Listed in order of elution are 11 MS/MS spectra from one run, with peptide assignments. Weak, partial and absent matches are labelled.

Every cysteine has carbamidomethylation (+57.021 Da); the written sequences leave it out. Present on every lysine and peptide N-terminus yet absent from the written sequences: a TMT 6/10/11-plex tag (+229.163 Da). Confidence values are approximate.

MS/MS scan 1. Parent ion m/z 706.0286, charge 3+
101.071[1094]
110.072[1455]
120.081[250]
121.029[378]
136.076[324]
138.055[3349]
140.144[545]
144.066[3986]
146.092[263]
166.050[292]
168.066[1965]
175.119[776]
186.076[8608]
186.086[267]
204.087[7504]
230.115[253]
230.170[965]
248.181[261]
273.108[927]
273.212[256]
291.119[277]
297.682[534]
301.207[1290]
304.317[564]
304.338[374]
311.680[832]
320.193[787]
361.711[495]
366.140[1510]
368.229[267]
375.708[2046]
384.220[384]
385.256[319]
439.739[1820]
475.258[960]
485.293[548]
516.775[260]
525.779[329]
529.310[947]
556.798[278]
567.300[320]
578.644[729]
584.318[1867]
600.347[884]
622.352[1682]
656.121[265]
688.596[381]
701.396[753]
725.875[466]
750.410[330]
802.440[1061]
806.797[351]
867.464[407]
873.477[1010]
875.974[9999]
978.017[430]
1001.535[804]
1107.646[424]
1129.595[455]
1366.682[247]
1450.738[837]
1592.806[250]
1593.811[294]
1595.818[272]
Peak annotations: 875.97 Y0++, 186.08 ox HexNAc-H2O, 204.09 ox HexNAc, 144.07 ox HexNAc fragment, 138.06 ox HexNAc fragment, 375.71 b5++, 168.07 ox HexNAc-2H2O, 584.32 Y0+++, 439.74 b6++, 622.35 b4+, 366.14 ox HexHexNAc, 110.07 Imm-H, 301.21 b1+, 101.07 Imm-Q, 802.44 y8+, 873.48 y9+, 230.17 cleaved tag, 475.26 b7++, 529.31 y5+, 600.35 y6+, 1450.74 y14+, 311.68 b4++, 1001.54 y10+, 175.12 y1+, 701.40 y7+, 485.29 b3+, 725.88 y14++, 1129.60 y11+, 750.41 b5+, 525.78 b8++, 567.30 b9-H2O++, 385.26 y3+, 368.23 y3-NH3+, 516.78 b8-H2O++, 273.21 a1+, 230.12 internal-TAG, 1366.68 b12+
Shortlist:
#1 APSHQQATTAGSPLR + O-linked sugar of composition HexNAc1Hex1 (+365.132 Da) (site open) (good, 90%)

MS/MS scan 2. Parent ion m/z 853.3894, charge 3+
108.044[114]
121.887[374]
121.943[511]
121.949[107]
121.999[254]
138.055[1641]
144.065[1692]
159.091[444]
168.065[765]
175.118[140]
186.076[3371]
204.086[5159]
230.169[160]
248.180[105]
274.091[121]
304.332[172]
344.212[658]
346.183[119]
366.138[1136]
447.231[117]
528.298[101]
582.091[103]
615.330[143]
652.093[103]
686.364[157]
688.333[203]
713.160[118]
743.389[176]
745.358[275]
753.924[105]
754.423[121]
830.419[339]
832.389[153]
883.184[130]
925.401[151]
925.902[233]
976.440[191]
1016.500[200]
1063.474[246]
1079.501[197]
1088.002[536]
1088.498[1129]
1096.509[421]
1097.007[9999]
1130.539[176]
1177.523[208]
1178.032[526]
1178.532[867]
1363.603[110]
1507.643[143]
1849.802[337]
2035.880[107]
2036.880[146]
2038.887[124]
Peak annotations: 1097.01 Y0++, 204.09 ox HexNAc, 186.08 ox HexNAc-H2O, 144.07 ox HexNAc fragment, 138.06 ox HexNAc fragment, 366.14 ox HexHexNAc, 168.07 ox HexNAc-2H2O, 344.21 b1+, 159.09 Imm-W, 830.42 b7+, 1849.80 y20+, 745.36 y8+, 1063.47 y12+, 925.90 y20++ 13C, 1177.52 y13+, 688.33 y7+, 1016.50 b8+, 976.44 y11+, 743.39 b6+, 1130.54 b9+, 230.17 cleaved tag, 686.36 b5+, 832.39 y9+, 925.40 y20++, 615.33 b4+, 1507.64 y16+, 175.12 y1+, 346.18 y3+, 447.23 y4+, 1363.60 y14+, 528.30 b3+
Shortlist:
#1 NPSSAGSWNSGSSGPGSTGNR plus O-linked sugar of composition HexNAc1Hex1 (+365.132 Da), site not determined (good, 90%)

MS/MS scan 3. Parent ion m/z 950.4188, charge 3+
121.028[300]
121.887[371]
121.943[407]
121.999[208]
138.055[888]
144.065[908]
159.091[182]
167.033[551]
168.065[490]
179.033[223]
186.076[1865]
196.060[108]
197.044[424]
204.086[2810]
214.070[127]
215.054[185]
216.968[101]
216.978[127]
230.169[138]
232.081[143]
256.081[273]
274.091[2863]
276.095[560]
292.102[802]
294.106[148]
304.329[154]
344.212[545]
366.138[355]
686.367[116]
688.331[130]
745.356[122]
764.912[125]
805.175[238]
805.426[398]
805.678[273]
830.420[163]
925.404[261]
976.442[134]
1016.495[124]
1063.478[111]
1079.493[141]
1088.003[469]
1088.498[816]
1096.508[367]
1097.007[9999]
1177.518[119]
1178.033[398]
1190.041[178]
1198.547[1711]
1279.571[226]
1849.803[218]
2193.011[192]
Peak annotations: 1097.01 Y0++, 274.09 ox NeuAc-H2O, 204.09 ox HexNAc, 186.08 ox HexNAc-H2O, 1198.55 Y1++, 144.07 ox HexNAc fragment, 138.06 ox HexNAc fragment, 292.10 ox NeuAc, 344.21 b1+, 168.07 ox HexNAc-2H2O, 366.14 ox HexHexNAc, 925.40 y20++, 1849.80 y20+, 2193.01 Y0+, 159.09 Imm-W, 830.42 b7+, 230.17 cleaved tag, 976.44 y11+, 688.33 y7+, 1016.50 b8+, 745.36 y8+, 1177.52 y13+, 686.37 b5+, 1063.48 y12+
Shortlist:
#1 NPSSAGSWNSGSSGPGSTGNR with O-linked sugar of composition HexNAc1Hex1NeuAc1 (+656.228 Da); the site is not settled (good, 90%)

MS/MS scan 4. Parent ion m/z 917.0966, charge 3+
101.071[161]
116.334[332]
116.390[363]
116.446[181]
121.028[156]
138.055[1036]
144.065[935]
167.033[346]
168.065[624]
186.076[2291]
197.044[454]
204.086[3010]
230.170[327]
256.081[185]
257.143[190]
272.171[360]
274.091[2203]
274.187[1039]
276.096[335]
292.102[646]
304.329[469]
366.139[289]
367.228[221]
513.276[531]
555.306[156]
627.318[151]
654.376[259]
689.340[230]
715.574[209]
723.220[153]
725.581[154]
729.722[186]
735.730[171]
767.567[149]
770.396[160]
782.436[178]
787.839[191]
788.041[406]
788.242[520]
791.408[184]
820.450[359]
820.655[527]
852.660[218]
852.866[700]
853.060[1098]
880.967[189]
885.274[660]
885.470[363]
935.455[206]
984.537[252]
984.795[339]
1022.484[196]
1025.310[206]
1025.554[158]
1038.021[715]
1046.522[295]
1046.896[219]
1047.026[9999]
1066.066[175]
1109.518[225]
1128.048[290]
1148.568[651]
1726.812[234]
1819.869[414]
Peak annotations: 1047.03 Y0++, 204.09 ox HexNAc, 186.08 ox HexNAc-H2O, 274.09 ox NeuAc-H2O, 274.19 y2+, 138.06 ox HexNAc fragment, 144.07 ox HexNAc fragment, 1148.57 Y1++, 292.10 ox NeuAc, 168.07 ox HexNAc-2H2O, 1819.87 b16+, 230.17 cleaved tag, 366.14 ox HexHexNAc, 654.38 b4+, 984.54 b7+, 1726.81 y17+, 1109.52 y11+, 367.23 b1+, 935.46 y9+, 1022.48 y10+, 791.41 y7+, 782.44 b5+, 101.07 Imm-Q, 555.31 b3+
Shortlist:
#1 HTSVQTTSSGSGPFTDVR and O-linked sugar of composition HexNAc1Hex1NeuAc1 (+656.228 Da), position not fixed by the fragments (good, 90%)

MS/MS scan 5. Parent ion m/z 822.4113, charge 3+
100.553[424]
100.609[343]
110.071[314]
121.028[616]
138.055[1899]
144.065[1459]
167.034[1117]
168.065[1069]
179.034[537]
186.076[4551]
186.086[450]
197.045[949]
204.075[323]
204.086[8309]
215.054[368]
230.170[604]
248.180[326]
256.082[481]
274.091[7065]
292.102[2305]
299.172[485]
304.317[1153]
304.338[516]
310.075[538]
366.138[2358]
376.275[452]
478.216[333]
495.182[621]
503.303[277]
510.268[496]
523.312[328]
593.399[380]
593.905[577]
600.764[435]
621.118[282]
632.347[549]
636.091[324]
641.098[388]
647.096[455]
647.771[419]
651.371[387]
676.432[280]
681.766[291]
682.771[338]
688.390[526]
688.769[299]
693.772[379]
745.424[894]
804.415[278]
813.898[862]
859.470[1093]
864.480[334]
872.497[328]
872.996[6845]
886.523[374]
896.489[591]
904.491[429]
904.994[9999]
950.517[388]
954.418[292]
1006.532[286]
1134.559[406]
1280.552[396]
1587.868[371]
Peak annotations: 904.99 Y0++, 204.09 ox HexNAc, 274.09 ox NeuAc-H2O, 186.08 ox HexNAc-H2O, 366.14 ox HexHexNAc, 292.10 ox NeuAc, 138.06 ox HexNAc fragment, 144.07 ox HexNAc fragment, 859.47 b6+, 168.07 ox HexNAc-2H2O, 745.42 b5+, 230.17 cleaved tag, 632.35 b4+, 376.28 y1+, 950.52 y6+, 651.37 y3+, 886.52 y6-CH4SO+, 523.31 y2+, 1006.53 Y1++, 503.30 b3+
Shortlist:
#1 SVSEINPTTQM[Oxidation]K with O-linked sugar of composition HexNAc1Hex1NeuAc1 (+656.228 Da) (unlocalised) (good, 90%)

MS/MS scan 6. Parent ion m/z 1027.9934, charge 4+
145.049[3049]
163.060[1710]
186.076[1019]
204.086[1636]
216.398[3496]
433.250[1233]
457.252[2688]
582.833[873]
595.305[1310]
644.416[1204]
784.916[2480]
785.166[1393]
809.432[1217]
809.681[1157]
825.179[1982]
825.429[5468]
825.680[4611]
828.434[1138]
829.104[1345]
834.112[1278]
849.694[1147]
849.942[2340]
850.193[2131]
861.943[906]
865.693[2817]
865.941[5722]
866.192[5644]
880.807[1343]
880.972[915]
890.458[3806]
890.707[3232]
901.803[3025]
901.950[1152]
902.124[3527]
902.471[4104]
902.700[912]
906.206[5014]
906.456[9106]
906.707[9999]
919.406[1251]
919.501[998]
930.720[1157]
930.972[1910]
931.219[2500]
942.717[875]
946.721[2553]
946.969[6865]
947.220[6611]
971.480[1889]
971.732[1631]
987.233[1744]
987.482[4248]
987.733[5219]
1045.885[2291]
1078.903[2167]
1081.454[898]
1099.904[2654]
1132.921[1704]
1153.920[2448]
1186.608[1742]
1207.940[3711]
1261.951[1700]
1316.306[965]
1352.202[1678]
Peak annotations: 906.46 b15-H2O++, 902.47 y8-NH3+, 901.80 Y1+++, 457.25 y4+, 1352.20 Y1++, 204.09 ox HexNAc, 834.11 Y0+++, 644.42 b4+, 186.08 ox HexNAc-H2O, 919.50 y8+, 582.83 b9++
Shortlist:
#1 TVLTPATNHM[Oxidation]GNVTFTIPANR, glycosylated (about 1607 Da of glycan, composition uncertain), taking the precursor as the M+2 isotope peak (good, 90%)

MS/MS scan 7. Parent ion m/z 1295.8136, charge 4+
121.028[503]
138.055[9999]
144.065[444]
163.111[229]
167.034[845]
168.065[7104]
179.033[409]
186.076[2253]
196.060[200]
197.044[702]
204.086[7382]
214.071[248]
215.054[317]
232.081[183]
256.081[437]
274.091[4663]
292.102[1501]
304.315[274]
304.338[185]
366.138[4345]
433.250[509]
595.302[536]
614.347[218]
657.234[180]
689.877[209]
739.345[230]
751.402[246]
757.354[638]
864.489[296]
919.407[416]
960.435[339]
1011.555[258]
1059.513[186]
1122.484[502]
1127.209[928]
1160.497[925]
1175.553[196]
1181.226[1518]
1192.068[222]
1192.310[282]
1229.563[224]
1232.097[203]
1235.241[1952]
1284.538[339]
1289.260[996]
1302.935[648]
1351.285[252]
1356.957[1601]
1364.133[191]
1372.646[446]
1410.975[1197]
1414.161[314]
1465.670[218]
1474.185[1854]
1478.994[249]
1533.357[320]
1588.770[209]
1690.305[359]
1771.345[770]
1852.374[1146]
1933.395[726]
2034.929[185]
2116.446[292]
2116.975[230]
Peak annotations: 138.06 ox HexNAc fragment, 204.09 ox HexNAc, 168.07 ox HexNAc-2H2O, 274.09 ox NeuAc-H2O, 366.14 ox HexHexNAc, 186.08 ox HexNAc-H2O, 1474.19 Y1++, 292.10 ox NeuAc, 1160.50 y9+, 595.30 y4+, 1372.65 Y0++, 144.07 ox HexNAc fragment, 864.49 b5+, 1011.56 b6+, 751.40 b4+, 614.35 b3+, 657.23 ox HexHexNAcNeuAc
Shortlist:
#1 QQQHLFGSNVTDCSGNFCLFR with an N-glycan of about 2434 Da, composition not settled, taking the precursor as the M+2 isotope peak (good, 90%)

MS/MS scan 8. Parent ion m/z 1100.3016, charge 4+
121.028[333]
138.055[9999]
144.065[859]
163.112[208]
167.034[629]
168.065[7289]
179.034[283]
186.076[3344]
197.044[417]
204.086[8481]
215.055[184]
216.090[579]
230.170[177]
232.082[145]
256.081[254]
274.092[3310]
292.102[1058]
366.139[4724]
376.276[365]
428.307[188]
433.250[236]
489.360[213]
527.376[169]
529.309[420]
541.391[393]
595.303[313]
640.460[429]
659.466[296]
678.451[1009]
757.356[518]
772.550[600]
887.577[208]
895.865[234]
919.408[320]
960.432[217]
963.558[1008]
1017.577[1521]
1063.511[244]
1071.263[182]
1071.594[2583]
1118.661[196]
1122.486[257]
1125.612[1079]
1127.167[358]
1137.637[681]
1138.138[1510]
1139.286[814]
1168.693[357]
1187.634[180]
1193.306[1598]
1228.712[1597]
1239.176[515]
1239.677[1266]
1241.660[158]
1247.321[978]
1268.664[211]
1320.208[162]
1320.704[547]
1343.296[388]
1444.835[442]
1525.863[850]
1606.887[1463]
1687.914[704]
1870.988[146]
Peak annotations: 138.06 ox HexNAc fragment, 204.09 ox HexNAc, 168.07 ox HexNAc-2H2O, 366.14 ox HexHexNAc, 186.08 ox HexNAc-H2O, 1228.71 Y1++, 678.45 b4+, 144.07 ox HexNAc fragment, 772.55 y5+, 541.39 b3+, 376.28 y1+, 1127.17 Y0++, 659.47 y4+, 489.36 y2+, 887.58 y6+, 428.31 b2+, 230.17 cleaved tag
Shortlist:
#1 VVLHPNYSQVDIGLIK with an N-glycan of about 2143 Da, composition not settled, taking the precursor as the M+2 isotope peak (good, 90%)

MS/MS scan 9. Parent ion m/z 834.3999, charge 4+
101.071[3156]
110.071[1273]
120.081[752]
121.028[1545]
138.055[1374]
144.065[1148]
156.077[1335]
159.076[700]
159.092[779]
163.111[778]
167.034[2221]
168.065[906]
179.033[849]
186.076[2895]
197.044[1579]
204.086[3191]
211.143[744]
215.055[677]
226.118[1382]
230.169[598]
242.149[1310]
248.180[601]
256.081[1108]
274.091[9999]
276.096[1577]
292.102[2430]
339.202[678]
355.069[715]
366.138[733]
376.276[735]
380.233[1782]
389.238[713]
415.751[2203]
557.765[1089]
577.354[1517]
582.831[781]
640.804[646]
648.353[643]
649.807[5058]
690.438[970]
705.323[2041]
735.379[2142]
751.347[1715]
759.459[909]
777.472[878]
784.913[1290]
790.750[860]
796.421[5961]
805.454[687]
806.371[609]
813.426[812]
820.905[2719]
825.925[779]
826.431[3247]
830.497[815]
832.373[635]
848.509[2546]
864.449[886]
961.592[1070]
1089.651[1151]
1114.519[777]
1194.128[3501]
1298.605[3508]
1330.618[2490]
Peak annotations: -
Shortlist: no peptide assigned

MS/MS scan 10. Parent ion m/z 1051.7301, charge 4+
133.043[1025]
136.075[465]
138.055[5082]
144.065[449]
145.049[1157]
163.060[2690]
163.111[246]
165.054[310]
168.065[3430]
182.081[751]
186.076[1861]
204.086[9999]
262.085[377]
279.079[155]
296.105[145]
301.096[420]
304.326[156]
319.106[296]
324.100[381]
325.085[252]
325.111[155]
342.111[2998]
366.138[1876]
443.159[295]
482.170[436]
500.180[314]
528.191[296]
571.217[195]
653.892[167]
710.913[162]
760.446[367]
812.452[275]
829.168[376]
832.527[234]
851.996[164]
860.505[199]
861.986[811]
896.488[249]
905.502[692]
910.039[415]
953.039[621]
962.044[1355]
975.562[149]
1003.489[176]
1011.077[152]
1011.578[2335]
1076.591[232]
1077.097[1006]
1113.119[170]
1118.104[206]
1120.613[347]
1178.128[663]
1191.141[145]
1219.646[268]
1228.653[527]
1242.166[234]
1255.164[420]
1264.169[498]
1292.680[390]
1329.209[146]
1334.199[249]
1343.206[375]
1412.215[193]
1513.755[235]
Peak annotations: 204.09 ox HexNAc, 138.06 ox HexNAc fragment, 168.07 ox HexNAc-2H2O, 342.11 y2+, 366.14 ox HexHexNAc, 186.08 ox HexNAc-H2O, 133.04 Imm-C(cam), 1077.10 b16++ 13C, 182.08 y1+, 136.08 Imm-Y, 144.07 ox HexNAc fragment, 482.17 y4-H2O+, 301.10 internal-GTC-H2O, 910.04 b13++, 324.10 y2-H2O+, 262.09 internal-TC, 760.45 b10++, 500.18 y4+, 319.11 internal-GTC, 528.19 ox Hex2HexNAc, 443.16 y3+, 1513.76 Y1++, 832.53 b4+, 1076.59 b16++, 1118.10 b17-H2O++, 860.51 b12++, 571.22 y5+, 1412.22 Y0++, 653.89 b8++, 852.00 b12-NH3++, 710.91 b9++, 975.56 b14++, 1191.14 b19++
Shortlist:
#1 STGKPTLYN[Glycan:HexNAc2Hex6]VSLVMSDTAGTCY isolated at M+2 (good, 90%)

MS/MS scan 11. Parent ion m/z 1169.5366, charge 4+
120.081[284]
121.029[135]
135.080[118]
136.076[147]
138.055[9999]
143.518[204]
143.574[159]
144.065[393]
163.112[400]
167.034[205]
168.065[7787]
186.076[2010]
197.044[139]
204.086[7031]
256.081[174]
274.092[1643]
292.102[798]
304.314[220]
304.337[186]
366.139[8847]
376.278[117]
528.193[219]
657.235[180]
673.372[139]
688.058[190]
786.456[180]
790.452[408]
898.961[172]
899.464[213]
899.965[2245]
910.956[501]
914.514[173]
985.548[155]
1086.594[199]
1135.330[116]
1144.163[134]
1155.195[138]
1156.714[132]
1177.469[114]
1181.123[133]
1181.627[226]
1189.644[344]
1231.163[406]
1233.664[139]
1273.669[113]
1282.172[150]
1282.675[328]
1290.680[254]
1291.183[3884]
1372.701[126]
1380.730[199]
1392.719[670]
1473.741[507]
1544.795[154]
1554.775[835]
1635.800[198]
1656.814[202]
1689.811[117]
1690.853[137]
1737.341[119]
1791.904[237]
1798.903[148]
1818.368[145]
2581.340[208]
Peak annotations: 138.06 ox HexNAc fragment, 366.14 ox HexHexNAc, 168.07 ox HexNAc-2H2O, 204.09 ox HexNAc, 1291.18 Y1++, 186.08 ox HexNAc-H2O, 1554.78 Y4++, 1392.72 Y2++, 1473.74 Y3++, 144.07 ox HexNAc fragment, 1189.64 Y0++, 120.08 Imm-F, 1791.90 b13+, 528.19 ox Hex2HexNAc, 2581.34 Y1+, 1086.59 b8+, 1380.73 b10+, 1635.80 Y5++, 786.46 b5+, 914.51 b6+, 985.55 b7+, 136.08 Imm-Y, 673.37 b4+, 1233.66 b9+, 1690.85 b12+, 376.28 y1+
Shortlist:
#1 SVQEIQATFFYFTPNK, glycosylated (about 2296 Da of glycan, composition uncertain), taking the precursor as the M+1 isotope peak (good, 90%)

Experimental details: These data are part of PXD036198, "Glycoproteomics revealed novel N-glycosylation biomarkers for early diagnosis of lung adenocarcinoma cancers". The sample under study is from Homo sapiens. The study asked whether plasma protein N-glycosylation sites can serve as biomarkers for early diagnosis of lung adenocarcinoma. Plasma from stage I lung adenocarcinoma patients and healthy controls was TMT-labelled, enriched for N-glycopeptides and analysed by LC-MS/MS. Only a few fraction runs of one multiplexed set are deposited here. The sample: material: blood plasma; extract: HILIC-enriched N-glycopeptides, deglycosylated with PNGase F; mixed groups: stage I lung adenocarcinoma and healthy controls. The proteins underwent trypsin digestion. Instrument = Q Exactive HF; fragmentation = HCD.